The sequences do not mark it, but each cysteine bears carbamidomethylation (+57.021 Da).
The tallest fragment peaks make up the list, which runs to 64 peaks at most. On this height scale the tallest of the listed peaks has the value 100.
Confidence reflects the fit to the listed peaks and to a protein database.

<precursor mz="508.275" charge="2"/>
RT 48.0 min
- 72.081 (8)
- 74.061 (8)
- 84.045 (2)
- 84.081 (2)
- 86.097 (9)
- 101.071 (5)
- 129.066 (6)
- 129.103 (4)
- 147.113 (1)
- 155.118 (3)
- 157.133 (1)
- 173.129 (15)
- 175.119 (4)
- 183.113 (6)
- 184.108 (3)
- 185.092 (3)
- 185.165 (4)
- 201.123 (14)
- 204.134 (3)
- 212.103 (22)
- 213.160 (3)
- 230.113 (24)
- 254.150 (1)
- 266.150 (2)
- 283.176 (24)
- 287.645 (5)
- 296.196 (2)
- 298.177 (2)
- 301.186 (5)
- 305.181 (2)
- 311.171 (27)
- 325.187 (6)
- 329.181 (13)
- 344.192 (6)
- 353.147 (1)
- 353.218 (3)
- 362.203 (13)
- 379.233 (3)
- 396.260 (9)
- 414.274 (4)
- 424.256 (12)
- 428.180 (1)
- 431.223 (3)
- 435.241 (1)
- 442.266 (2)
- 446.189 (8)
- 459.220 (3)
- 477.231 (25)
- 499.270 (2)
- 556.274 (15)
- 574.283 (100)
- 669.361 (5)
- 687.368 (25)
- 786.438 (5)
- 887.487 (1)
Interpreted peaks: 147.113 -> y1; 204.134 -> y2; 305.181 -> y3; 362.203 -> y4; 477.231 -> y5; 574.283 -> y6; 287.645 -> y6++; 687.368 -> y7; 786.438 -> y8; 887.487 -> y9; 129.066 -> b2; 230.113 -> b3; 329.181 -> b4; 442.266 -> b5; 129.103 -> y1-H2O; 344.192 -> y4-H2O; 459.220 -> y5-H2O; 556.274 -> y6-H2O; 669.361 -> y7-H2O; 435.241 -> y9-H2O++; 212.103 -> b3-H2O; 311.171 -> b4-H2O; 424.256 -> b5-H2O; 101.071 -> a2; 301.186 -> a4; 414.274 -> a5; 499.270 -> precursor-H2O++; 173.129 -> int. TV-CO; 183.113 -> int. TV-H2O; 185.165 -> int. VL-CO; 201.123 -> int. TV; 213.160 -> int. VL; 428.180 -> int. PN[+0.9840]GTG; 72.081 -> imm V; 74.061 -> imm T; 84.081 -> imm K-NH3; 86.097 -> imm L/I
Rank 1: GATVLPN[+0.9840]GTGK, probability 0.99
PTMs: deamidation on N7
Monoisotopic mass: 1014.5346 Da
Intensity explained: 83%
Backbone bonds with an ion: 9 of 10
Residues whose order the peaks leave open: G1-A2

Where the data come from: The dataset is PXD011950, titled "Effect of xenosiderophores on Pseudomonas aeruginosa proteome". The sample derives from Pseudomonas aeruginosa PAO1. Conditions of this sample: strain: PAO1; material: cell lysate; medium: iron-starvation medium. Digestion: trypsin. Spectra were acquired on Q Exactive.